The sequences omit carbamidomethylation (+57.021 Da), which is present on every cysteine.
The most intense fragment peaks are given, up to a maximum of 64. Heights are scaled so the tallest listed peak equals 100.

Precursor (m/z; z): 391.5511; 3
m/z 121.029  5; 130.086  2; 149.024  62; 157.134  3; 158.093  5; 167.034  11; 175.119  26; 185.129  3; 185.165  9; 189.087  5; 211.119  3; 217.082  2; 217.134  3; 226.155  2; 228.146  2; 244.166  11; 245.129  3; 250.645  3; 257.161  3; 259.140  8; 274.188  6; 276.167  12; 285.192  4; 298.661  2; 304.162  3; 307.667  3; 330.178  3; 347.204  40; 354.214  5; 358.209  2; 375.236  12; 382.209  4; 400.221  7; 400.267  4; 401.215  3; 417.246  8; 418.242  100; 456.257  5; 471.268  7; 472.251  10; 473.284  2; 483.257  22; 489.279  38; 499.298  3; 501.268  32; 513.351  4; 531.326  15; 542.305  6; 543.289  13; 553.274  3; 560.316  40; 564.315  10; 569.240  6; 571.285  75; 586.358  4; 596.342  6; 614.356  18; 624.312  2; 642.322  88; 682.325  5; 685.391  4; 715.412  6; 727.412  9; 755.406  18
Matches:
1. ARVEDALAATR	confident, 99%
Monoisotopic mass: 1171.6309 Da | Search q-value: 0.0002 | From protein: Chaperonin GroEL (groEL, Q3ZYW8) | Neutral mass: 1171.631 Da
Peak labels:
* 418.24 = y4
* 642.32 = b6
* 571.29 = b5
* 347.20 = y3
* 175.12 = y1
* 755.41 = b7
* 531.33 = y5
* 543.29 = a5
* 276.17 = y2
* 727.41 = a7
* 259.14 = y2-NH3
* 542.31 = y10-H2O++
* 158.09 = y1-NH3
* 456.26 = b4
* 401.22 = y4-NH3
* 157.13 = internal-AL-CO
* 185.13 = internal-AL
* 211.12 = b2-NH3
* 330.18 = y3-NH3
* 257.16 = y5-H2O++
* 553.27 = b5-H2O
* 228.15 = b2
* 624.31 = b6-H2O

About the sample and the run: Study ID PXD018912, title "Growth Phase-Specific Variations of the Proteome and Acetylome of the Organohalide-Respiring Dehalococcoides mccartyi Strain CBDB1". The sample analysed here came from Dehalococcoides mccartyi CBDB1. Experimental condition: strain: CBDB1; material: cells; medium: carbonate-buffered synthetic medium with acetate, hydrogen and 1,2,3-trichlorobenzene. Digested with trypsin.